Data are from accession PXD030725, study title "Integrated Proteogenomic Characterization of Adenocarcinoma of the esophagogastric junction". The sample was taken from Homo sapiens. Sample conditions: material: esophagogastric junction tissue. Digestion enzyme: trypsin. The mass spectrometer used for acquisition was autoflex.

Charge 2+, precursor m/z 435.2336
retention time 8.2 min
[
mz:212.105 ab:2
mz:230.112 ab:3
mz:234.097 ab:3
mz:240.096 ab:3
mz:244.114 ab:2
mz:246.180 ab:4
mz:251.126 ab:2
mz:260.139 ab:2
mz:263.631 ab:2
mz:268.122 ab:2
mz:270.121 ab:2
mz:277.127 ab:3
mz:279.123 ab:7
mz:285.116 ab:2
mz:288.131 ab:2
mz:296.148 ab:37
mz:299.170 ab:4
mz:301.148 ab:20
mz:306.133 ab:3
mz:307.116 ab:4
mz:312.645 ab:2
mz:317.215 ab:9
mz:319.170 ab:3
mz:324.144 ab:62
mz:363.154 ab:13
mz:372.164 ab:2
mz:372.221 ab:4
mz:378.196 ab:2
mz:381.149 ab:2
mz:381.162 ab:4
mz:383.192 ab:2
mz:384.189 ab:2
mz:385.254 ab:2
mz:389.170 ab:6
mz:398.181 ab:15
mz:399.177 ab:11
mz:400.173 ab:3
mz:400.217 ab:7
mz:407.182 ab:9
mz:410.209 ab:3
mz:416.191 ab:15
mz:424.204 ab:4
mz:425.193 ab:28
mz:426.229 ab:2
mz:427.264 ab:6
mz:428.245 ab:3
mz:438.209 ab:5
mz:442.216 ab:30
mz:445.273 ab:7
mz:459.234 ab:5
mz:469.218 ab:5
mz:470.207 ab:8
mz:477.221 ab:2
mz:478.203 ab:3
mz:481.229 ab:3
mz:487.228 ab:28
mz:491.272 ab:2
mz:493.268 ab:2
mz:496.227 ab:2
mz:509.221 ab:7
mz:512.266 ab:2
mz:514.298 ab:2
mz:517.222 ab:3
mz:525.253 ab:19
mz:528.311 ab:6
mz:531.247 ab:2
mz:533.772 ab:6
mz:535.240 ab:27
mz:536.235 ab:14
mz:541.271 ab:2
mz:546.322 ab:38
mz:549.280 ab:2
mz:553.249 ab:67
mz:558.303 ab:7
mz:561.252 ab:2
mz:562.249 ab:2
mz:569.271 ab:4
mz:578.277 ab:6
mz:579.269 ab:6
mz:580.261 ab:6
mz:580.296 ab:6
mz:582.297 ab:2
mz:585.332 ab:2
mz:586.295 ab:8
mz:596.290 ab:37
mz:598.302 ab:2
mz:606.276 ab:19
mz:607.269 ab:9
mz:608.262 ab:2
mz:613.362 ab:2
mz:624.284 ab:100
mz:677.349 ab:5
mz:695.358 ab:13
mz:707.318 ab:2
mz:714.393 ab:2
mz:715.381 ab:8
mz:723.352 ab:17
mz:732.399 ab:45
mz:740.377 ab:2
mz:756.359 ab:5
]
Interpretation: HWTQAVK
ID confidence: 99%
Runners-up: -
Modifications: none
Theoretical neutral mass: 868.4555 Da
Error: -3.3 ppm
Cleavages seen: 6 of 6
From protein: Gastric triacylglycerol lipase (LIPF, P07098)
Observed mass: 868.453 Da
Termini: one end was not made by the enzyme
Order not shown by the fragments: none
Annotated peaks: internal TQ at 230.11, y2 at 246.18, internal WT-CO at 260.14, b4-H2O++ at 268.12, internal WT-H2O at 270.12, b4++ at 277.13, internal WT at 288.13, a2 at 296.15, internal QAV at 299.17, internal TQA at 301.15, b2-H2O at 306.13, b5++ at 312.65, y3 at 317.22, b2 at 324.14, internal WTQ-H2O at 398.18, internal TQAV at 400.22, b3-H2O at 407.18, internal WTQ at 416.19, b3 at 425.19, precursor-H2O++ at 426.23, y4-H2O at 427.26, y4-NH3 at 428.25, y4 at 445.27, internal WTQA at 487.23, a4 at 525.25, y5-H2O at 528.31, b4-H2O at 535.24, y5 at 546.32, b4 at 553.25, a5 at 596.29, b5-H2O at 606.28, b5 at 624.28, a6 at 695.36, y6-H2O at 714.39, b6 at 723.35, y6 at 732.40